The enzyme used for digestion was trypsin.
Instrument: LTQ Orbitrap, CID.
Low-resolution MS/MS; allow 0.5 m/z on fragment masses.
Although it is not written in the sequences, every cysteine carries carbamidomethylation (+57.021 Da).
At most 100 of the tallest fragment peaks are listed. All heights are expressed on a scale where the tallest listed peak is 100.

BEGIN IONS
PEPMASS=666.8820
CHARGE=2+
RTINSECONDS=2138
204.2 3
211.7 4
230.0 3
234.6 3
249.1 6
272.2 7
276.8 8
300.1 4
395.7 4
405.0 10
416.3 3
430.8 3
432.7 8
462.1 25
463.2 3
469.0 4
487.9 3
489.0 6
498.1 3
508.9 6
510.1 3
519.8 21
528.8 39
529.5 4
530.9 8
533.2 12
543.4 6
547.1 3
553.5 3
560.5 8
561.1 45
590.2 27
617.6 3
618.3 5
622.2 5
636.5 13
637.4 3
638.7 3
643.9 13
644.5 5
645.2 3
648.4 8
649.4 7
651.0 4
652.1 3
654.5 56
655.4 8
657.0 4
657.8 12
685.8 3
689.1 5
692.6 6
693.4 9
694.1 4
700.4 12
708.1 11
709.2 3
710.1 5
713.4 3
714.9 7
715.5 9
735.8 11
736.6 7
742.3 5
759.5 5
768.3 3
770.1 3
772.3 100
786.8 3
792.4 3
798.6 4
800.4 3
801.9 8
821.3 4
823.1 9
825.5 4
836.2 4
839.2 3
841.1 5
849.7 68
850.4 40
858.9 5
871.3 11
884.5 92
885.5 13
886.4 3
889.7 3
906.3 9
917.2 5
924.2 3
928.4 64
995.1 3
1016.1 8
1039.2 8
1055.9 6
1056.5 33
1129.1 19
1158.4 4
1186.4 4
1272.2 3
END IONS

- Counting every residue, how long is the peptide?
  Residue count: 13.

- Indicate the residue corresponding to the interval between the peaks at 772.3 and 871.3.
  Between the peaks lies a gap of 99.0, matching valine (V), for which the residue mass is 99.1.

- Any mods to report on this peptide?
  No, none to report.

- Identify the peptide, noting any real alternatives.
  YIQGVGAIDVLGK - 99%

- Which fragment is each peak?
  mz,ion
405.0,b3
462.1,b4
463.2,b4 M+1
519.8,y11-H2O++
528.8,y11++
530.9,y5
533.2,a5
561.1,b5
590.2,a6
657.8,p-H2O++
689.1,b7
772.3,y8
871.3,y9
928.4,y10
1056.5,y11
1158.4,a12
1186.4,b12

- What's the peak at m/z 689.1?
  m/z 689.1 corresponds to b7, i.e. the first 7 residues (YIQGVGA), charge 1+.

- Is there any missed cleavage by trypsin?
  No missed sites.

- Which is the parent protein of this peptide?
  Glycerol dehydrogenase (C8U37_10421, A0A2T5INH3), residues 12 to 24.

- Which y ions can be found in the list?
  y5, y8, y9, y10 and y11.